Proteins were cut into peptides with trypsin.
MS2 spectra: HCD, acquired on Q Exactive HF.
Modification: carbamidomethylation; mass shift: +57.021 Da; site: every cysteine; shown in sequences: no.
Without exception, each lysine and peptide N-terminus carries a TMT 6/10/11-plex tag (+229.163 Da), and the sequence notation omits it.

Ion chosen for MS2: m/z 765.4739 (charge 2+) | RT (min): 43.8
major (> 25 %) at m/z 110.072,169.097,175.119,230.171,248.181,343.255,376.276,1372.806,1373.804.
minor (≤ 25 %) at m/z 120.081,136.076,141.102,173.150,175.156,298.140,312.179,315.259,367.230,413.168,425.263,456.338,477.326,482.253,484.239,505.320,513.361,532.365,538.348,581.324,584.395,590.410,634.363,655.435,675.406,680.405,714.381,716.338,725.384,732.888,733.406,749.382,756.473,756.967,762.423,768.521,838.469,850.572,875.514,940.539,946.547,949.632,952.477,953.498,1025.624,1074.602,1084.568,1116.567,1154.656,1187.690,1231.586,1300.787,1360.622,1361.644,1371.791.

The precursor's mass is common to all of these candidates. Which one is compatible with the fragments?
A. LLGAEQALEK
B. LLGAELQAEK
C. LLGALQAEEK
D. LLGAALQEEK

D, namely LLGAALQEEK. Matches among the b and y ions: 11 for A, 11 for B, 12 for C and 16 for D.

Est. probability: 99%
Explained peaks: y1 376.28, y2 505.32, y3 634.36, y4 762.42, y5 875.51, y6 946.55, y8 1074.60, y9 1187.69, b1 343.26, b2 456.34, b3 513.36, b4 584.40, b5 655.44, b6 768.52, b8 1025.62, b9 1154.66, a1 315.26, prec-H2O²⁺ 756.47, prec-NH3²⁺ 756.97, whole tag 230.17